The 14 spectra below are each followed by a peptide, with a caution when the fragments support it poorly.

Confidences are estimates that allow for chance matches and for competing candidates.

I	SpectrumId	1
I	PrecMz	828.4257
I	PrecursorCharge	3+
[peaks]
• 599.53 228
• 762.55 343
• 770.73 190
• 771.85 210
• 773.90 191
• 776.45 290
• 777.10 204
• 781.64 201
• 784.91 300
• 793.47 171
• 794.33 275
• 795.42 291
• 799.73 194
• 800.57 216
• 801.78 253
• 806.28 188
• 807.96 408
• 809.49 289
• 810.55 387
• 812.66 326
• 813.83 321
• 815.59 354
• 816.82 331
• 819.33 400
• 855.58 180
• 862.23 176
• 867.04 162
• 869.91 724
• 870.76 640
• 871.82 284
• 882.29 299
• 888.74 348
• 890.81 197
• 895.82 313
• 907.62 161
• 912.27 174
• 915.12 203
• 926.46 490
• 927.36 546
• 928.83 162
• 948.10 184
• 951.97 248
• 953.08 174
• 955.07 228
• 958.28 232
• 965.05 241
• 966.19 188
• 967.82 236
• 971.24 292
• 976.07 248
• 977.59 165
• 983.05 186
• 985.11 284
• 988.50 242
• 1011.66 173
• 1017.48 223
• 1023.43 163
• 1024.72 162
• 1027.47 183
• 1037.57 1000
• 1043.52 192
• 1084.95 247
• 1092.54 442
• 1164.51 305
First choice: no reliable match

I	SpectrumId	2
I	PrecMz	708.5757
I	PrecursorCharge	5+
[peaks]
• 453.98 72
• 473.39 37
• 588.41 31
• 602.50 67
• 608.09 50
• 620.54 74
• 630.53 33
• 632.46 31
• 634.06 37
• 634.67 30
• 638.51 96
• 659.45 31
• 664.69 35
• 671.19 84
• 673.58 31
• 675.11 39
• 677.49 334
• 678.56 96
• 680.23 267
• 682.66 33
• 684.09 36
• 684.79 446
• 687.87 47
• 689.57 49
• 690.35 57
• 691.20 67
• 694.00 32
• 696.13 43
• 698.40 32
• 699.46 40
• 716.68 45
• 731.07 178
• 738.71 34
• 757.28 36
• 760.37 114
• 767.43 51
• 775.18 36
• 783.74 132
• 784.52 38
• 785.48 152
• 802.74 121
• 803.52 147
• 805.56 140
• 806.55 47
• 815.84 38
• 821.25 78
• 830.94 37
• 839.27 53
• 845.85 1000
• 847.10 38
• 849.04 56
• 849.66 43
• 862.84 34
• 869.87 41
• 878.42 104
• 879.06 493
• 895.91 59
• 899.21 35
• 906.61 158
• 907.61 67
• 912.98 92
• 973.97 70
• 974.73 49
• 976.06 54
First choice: not identified

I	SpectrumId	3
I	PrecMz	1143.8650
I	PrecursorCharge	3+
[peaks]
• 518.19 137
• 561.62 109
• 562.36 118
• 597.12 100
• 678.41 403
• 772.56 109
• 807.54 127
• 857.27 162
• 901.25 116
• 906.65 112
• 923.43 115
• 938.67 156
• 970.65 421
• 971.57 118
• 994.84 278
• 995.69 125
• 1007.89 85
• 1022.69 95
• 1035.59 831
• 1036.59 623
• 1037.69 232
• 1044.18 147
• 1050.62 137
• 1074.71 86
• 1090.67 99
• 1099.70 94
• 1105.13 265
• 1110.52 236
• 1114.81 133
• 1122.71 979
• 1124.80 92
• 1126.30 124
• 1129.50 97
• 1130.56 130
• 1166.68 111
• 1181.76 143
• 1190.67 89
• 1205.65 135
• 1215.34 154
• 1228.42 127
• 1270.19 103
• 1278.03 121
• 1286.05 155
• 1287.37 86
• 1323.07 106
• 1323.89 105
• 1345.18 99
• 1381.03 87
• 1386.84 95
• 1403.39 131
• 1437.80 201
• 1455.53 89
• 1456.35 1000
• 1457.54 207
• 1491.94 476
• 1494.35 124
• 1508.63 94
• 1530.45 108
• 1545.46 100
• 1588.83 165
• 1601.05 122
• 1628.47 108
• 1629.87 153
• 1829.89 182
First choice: unknown

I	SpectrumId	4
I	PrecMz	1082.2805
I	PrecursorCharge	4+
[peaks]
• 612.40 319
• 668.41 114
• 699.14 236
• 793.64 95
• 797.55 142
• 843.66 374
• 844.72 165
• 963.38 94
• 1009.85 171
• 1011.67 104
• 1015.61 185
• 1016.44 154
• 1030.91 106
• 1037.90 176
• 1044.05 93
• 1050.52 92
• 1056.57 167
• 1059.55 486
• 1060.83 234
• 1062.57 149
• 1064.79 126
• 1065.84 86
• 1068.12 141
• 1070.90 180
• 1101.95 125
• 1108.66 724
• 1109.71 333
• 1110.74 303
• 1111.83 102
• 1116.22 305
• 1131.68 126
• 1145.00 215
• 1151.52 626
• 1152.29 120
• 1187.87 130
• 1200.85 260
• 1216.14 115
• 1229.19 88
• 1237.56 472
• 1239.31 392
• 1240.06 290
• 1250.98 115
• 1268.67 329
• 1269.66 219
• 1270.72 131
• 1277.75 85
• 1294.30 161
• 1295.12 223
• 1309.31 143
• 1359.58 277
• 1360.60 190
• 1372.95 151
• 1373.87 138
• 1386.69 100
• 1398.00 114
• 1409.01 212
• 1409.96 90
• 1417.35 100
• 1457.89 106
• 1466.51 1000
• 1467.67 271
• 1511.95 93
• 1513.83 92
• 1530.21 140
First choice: not identified

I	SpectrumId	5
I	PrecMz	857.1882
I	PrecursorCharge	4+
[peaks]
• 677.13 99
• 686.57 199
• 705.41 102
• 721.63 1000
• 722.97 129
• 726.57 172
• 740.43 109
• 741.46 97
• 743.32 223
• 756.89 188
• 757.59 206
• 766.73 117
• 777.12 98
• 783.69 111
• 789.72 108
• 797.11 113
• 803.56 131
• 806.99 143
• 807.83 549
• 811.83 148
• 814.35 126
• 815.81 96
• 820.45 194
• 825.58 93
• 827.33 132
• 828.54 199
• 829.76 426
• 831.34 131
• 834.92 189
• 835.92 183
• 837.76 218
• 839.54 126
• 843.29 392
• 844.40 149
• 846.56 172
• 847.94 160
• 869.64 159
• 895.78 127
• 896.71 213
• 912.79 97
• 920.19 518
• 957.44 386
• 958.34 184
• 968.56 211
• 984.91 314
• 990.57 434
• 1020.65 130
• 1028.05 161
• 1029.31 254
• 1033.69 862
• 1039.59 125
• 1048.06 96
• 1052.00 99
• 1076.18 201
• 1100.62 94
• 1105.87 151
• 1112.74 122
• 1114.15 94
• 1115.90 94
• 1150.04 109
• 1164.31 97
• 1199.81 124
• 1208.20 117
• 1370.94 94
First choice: unassigned

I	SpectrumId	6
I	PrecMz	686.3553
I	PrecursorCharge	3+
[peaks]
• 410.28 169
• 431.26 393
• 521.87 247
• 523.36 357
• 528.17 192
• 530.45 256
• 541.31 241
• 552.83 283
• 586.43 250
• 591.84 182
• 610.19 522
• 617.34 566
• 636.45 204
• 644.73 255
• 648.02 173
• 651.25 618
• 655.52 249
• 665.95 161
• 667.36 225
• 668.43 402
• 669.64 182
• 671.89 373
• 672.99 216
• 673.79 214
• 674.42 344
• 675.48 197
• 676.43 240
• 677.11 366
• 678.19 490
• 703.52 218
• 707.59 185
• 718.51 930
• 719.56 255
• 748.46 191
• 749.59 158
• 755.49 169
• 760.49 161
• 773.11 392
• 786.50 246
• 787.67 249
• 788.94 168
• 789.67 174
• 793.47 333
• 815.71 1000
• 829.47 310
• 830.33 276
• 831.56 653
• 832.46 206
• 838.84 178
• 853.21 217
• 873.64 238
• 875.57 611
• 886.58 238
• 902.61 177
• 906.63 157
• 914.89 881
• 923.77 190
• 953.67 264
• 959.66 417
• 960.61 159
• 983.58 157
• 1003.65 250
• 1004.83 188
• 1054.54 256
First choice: none found

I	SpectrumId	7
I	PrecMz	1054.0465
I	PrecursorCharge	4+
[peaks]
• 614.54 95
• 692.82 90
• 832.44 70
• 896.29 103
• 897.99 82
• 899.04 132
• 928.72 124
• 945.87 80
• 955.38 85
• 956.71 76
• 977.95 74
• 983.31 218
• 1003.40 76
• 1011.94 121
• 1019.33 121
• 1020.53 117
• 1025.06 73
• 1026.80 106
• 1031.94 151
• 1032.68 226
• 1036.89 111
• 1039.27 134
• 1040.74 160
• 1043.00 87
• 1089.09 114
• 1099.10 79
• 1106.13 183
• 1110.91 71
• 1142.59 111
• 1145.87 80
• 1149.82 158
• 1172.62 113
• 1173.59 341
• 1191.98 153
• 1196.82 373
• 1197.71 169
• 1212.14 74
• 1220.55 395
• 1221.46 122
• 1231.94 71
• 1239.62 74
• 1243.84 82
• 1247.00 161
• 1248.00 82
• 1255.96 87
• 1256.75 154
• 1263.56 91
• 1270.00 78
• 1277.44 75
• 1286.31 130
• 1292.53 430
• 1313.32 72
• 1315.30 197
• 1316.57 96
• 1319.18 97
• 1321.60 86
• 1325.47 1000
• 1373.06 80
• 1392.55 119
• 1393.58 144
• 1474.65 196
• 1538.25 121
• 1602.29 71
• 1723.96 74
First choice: no confident match

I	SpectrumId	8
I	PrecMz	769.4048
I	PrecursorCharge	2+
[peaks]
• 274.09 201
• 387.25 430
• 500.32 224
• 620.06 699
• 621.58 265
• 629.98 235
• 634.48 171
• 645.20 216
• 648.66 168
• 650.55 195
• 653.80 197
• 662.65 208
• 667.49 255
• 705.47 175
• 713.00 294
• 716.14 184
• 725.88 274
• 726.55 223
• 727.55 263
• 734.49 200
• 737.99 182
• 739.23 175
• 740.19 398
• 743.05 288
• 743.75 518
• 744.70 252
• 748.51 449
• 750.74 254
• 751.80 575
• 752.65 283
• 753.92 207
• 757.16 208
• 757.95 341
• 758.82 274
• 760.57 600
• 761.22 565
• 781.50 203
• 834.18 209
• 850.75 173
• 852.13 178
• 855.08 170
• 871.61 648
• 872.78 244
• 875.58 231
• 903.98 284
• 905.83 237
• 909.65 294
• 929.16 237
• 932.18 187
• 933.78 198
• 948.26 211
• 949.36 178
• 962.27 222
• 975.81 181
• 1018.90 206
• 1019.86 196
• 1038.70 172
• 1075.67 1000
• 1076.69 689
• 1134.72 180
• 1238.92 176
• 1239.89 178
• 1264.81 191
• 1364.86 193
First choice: no reliable match

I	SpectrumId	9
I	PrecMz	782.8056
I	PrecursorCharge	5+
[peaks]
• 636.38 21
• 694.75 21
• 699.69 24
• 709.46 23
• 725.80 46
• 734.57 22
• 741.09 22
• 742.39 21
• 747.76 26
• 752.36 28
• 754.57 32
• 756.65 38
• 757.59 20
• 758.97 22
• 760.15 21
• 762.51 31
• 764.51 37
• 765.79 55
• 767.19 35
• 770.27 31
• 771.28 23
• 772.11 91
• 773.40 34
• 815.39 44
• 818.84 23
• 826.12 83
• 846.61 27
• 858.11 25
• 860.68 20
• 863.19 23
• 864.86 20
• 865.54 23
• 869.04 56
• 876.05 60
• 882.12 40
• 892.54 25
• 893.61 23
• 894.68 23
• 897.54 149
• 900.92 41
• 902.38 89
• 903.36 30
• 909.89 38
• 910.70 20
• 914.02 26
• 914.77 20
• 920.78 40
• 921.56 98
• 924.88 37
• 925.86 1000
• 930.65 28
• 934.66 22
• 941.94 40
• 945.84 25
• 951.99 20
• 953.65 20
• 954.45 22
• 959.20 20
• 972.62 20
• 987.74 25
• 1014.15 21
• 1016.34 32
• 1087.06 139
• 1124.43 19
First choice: no confident match

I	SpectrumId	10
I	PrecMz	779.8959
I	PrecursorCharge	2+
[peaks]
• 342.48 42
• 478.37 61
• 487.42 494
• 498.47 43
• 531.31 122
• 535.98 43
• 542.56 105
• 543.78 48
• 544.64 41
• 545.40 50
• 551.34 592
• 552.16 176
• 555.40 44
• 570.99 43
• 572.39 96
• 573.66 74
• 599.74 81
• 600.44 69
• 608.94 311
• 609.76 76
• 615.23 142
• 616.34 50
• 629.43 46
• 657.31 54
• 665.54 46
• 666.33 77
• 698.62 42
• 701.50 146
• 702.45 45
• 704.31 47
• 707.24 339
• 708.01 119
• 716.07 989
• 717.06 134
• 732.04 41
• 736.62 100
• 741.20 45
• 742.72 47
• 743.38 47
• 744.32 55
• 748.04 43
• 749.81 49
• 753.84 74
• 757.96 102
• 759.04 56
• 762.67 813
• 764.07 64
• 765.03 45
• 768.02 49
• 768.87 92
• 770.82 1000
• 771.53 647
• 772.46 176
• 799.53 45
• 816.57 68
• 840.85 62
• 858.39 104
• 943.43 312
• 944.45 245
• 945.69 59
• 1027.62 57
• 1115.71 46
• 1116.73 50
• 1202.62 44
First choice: no confident match

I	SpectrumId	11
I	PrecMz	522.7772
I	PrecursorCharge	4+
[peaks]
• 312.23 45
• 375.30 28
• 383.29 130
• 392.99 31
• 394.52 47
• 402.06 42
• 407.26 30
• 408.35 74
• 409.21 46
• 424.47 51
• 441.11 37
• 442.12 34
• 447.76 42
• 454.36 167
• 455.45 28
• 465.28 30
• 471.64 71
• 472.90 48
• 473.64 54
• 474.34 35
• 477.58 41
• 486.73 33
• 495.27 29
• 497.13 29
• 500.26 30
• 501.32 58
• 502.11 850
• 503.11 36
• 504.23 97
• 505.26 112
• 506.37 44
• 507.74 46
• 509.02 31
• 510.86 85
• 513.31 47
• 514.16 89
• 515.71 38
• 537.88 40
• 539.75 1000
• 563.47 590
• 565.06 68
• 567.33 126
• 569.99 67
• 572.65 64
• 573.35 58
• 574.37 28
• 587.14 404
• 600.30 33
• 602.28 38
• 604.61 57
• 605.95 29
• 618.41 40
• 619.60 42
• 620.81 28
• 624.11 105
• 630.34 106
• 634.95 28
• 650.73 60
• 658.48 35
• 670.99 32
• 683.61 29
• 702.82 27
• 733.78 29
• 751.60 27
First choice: no peptide assigned

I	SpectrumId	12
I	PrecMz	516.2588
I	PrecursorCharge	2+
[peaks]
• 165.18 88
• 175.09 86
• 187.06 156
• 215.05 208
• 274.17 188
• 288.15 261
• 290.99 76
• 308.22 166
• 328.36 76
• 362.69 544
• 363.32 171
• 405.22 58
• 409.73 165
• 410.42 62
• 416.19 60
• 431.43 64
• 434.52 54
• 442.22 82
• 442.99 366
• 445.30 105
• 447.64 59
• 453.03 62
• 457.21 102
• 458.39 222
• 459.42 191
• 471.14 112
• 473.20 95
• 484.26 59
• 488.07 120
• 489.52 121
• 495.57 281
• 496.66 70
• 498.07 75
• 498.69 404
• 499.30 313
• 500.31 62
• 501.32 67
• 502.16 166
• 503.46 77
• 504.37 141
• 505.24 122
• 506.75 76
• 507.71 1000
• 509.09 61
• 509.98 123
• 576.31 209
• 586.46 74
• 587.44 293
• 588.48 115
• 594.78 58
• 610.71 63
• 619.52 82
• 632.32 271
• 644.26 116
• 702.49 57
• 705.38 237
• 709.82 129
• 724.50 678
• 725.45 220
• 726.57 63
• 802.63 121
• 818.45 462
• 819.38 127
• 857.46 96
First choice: FC[Carbamidomethyl]HEALVR - almost certain
Calculated monoisotopic mass: 1030.5018 Da
From protein: Tyrosine-protein phosphatase non-receptor type 23 (Ptpn23, Q6PB44)
Organism: Mus musculus
Labelled peaks:
* 175.09 = y1+ +R
* 274.17 = y2+ +V
* 458.39 = y4+ +AL
* 587.44 = y5+ +E
* 724.50 = y6+ +H
* 362.69 = y6++
* 442.99 = y7++ +C[Carbamidomethyl]
* 308.22 = b2+ +FC[Carbamidomethyl]
* 445.30 = b3+ +H
* 857.46 = b7+
* 507.71 = p-H2O++
* 588.48 = y5+ M+1
* 725.45 = y6+ M+1

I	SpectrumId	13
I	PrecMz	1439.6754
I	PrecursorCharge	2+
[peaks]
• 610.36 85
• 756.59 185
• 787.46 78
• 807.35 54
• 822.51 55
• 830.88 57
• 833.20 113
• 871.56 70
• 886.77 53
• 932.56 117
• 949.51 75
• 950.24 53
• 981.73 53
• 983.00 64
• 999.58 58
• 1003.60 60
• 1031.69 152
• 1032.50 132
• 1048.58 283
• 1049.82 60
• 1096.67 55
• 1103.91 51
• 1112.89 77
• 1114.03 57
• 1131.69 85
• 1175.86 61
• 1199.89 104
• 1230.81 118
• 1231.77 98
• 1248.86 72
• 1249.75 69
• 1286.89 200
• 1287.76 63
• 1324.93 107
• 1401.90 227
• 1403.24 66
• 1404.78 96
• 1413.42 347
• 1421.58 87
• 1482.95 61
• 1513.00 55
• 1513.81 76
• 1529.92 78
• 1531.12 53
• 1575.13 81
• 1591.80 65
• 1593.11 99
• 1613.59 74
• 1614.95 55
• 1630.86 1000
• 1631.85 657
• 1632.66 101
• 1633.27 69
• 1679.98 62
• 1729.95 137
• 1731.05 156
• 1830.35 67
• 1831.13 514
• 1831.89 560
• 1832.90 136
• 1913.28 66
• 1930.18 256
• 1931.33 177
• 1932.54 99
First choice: unknown

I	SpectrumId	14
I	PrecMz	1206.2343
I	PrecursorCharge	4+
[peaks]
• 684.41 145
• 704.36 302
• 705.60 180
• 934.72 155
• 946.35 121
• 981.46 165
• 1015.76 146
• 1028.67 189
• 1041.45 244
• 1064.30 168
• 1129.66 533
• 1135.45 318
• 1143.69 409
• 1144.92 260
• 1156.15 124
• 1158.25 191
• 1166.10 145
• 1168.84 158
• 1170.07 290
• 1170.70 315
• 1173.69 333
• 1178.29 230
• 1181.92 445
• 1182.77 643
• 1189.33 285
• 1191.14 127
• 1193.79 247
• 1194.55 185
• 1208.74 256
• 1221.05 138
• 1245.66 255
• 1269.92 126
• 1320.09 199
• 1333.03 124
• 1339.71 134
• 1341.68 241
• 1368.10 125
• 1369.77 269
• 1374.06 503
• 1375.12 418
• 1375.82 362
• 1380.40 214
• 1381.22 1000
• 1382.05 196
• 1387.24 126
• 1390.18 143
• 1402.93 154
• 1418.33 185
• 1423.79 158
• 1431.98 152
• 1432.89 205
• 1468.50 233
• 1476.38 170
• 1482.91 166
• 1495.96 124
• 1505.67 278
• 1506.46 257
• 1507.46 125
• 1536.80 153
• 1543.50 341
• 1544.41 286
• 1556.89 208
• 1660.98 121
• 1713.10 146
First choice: unidentified

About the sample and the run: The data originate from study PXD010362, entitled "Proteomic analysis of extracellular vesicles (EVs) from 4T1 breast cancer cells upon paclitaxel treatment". Sampled organism(s): Mus musculus. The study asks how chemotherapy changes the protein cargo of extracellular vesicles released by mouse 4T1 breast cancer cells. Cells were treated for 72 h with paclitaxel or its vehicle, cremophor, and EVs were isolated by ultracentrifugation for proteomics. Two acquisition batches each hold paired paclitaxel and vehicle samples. MS/MS acquired on LTQ Orbitrap Elite. Fragment m/z values are accurate only to about 0.5.